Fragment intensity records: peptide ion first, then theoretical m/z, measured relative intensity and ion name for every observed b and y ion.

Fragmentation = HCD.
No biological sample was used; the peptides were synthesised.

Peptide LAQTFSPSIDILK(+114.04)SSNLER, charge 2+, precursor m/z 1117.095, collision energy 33
175.119;10.0(y1+) 185.128;11.0(b2+) 304.162;5.0(y2+) 313.187;18.0(b3+) 414.235;13.0(b4+) 417.246;4.0(y3+) 531.289;6.0(y4+) 561.303;4.0(b5+)
618.321;11.0(y5+) 648.335;6.0(b6+) 705.353;38.0(y6+) 793.431;11.0(y13++) 832.420;1.0(b8+) 836.947;5.0(y14++) 910.481;2.0(y15++) 947.490;29.0(y7+)
1060.575;30.0(y8+) 1173.659;32.0(y9+) 1288.686;38.0(y10+) 1401.770;9.0(y11+) 1488.802;10.0(y12+) 1528.837;1.0(b13+) 1585.854;100.0(y13+) 1672.886;45.0(y14+)
1819.955;13.0(y15+) 1921.003;6.0(y16+)

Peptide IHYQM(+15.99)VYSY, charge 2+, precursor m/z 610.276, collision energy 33
182.081;93.0(y1+) 251.150;31.0(b2+) 269.113;100.0(y2+) 271.640;5.0(b4++) 345.157;48.0(b5++) 394.692;3.0(b6++) 414.214;23.0(b3+) 432.177;5.0(y3+)
519.739;2.0(b8++) 542.272;42.0(b4+) 689.308;90.0(b5+) 788.376;86.0(b6+) 951.439;19.0(b7+) 1038.471;4.0(b8+)

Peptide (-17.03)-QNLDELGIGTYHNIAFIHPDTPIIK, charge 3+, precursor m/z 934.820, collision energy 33
147.113;23.0(y1+) 226.082;8.0(b2+) 260.197;22.0(y2+) 339.166;48.0(b3+) 373.281;2.0(y3+) 392.234;4.0(y7++) 454.193;100.0(b4+) 460.764;11.0(y8++)
470.334;35.0(y4+) 517.306;1.0(y9++) 571.381;31.0(y5+) 583.236;57.0(b5+) 590.840;2.0(y10++) 626.358;2.0(y11++) 696.320;12.0(b6+) 739.922;4.0(y13++)
753.341;22.0(b7+) 776.376;2.0(b14++) 783.461;76.0(y7+) 808.451;14.0(y14++) 866.425;2.0(b8+) 889.983;6.0(y15++) 920.520;24.0(y8+) 940.507;3.0(y16++)
969.018;23.0(y17++) 1010.500;3.0(b18++) 1025.560;5.0(y18++) 1033.604;7.0(y9+) 1054.070;23.0(y19++) 1110.612;9.0(y20++) 1175.134;2.0(y21++) 1180.672;10.0(y10+)
1232.647;2.0(y22++) 1251.710;16.0(y11+) 1272.132;3.0(b23++) 1364.794;6.0(y12+) 1438.660;4.0(b13+) 1478.837;9.0(y13+) 1551.744;2.0(b14+) 1615.896;2.0(y14+)
1622.781;4.0(b15+) 1769.849;3.0(b16+) 1882.933;2.0(b17+)

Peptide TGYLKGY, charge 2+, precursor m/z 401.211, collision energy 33
159.076;35.0(b2+) 182.081;10.0(y1+) 239.103;7.0(y2+) 322.140;7.0(b3+) 322.176;4.0(y5++) 367.198;100.0(y3+) 480.282;44.0(y4+) 620.340;2.0(b6+)
643.345;11.0(y5+) 700.366;17.0(y6+)

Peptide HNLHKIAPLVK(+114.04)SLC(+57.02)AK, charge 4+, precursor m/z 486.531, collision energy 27
147.113;15.0(y1+) 218.150;8.0(y2+) 252.109;6.0(b2+) 289.652;2.0(y5++) 304.512;4.0(b8+++) 315.677;15.0(b5++) 342.207;8.0(b9+++) 365.193;6.0(b3+)
372.219;9.0(b6++) 378.181;19.0(y3+) 407.738;18.0(b7++) 410.721;39.0(y6++) 455.942;21.0(b11+++) 460.255;11.0(y7++) 484.953;6.0(b12+++) 491.265;24.0(y4+)
502.252;8.0(b4+) 512.806;74.0(b9++) 562.340;62.0(b10++) 565.324;38.0(y9++) 578.297;100.0(y5+) 600.842;8.0(y10++) 630.347;6.0(b5+) 814.468;6.0(b7+)
820.435;30.0(y6+) 919.503;7.0(y7+)

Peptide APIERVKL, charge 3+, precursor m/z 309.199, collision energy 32
132.102;14.0(y1+) 169.097;2.0(b2+) 260.197;8.0(y2+) 322.708;8.0(y5++) 359.265;2.0(y3+) 379.250;11.0(y6++) 515.366;15.0(y4+) 644.409;100.0(y5+)
757.493;55.0(y6+)

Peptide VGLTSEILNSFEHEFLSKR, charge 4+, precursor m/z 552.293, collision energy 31
157.097;8.0(b2+) 175.119;11.0(y1+) 270.181;4.0(b3+) 303.214;2.0(y2+) 371.229;5.0(b4+) 390.246;9.0(y3+) 427.219;1.0(y10+++) 458.261;2.0(b5+)
458.754;14.0(y7++) 465.233;1.0(y11+++) 502.928;2.0(y12+++) 503.330;5.0(y4+) 523.275;7.0(y8++) 587.304;15.0(b6+) 596.809;16.0(y9++) 640.325;46.0(y10++)
646.330;2.0(y16+++) 650.398;11.0(y5+) 697.347;100.0(y11++) 700.388;13.0(b7+) 753.889;63.0(y12++) 779.441;12.0(y6+) 810.431;23.0(y13++) 813.472;1.0(b8+)
874.952;11.0(y14++) 916.500;12.0(y7+) 918.468;17.0(y15++) 968.992;9.0(y16++) 1045.542;7.0(y8+) 1192.611;2.0(y9+) 1279.643;2.0(y10+) 1393.686;2.0(y11+)

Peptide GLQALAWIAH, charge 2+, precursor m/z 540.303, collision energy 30
156.077;76.0(y1+) 171.113;55.0(b2+) 227.114;98.0(y2+) 299.171;82.0(b3+) 340.198;60.0(y3+) 355.703;5.0(y6++) 370.208;56.0(b4+) 483.293;16.0(b5+)
526.277;69.0(y4+) 597.314;100.0(y5+) 710.398;71.0(y6+) 781.436;91.0(y7+) 909.494;18.0(y8+)